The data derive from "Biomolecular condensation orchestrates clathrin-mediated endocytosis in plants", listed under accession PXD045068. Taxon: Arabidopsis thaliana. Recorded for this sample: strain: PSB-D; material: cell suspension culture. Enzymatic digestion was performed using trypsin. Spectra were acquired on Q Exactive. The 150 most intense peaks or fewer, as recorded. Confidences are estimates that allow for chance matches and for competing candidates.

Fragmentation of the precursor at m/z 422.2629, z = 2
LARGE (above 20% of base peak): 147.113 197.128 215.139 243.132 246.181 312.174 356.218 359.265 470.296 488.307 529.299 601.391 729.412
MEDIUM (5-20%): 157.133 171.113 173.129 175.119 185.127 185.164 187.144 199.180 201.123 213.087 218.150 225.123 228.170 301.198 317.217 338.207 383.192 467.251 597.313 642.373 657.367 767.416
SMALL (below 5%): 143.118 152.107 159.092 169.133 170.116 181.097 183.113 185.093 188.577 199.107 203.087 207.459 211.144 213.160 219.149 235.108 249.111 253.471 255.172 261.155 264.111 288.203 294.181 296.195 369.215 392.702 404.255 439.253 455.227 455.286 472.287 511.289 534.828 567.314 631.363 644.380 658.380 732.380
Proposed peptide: EILEIVK, probability 0.98
Mods: none | Calculated mass: 842.5113 Da | Backbone bonds with an ion: 5 of 6 | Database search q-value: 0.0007 | Measured neutral mass: 842.511 Da | Order taken from the database: E1-I2
Labelled peaks:
m/z 147.113: y1
m/z 185.164: internal IV-CO
m/z 213.160: internal IV
m/z 215.139: a2
m/z 225.123: b2-H2O
m/z 228.170: y2-H2O
m/z 243.132: b2
m/z 246.181: y2
m/z 301.198: y5^2
m/z 338.207: b3-H2O
m/z 356.218: b3
m/z 359.265: y3
m/z 455.286: internal LEIV
m/z 467.251: b4-H2O
m/z 470.296: y4-H2O
m/z 488.307: y4
m/z 601.391: y5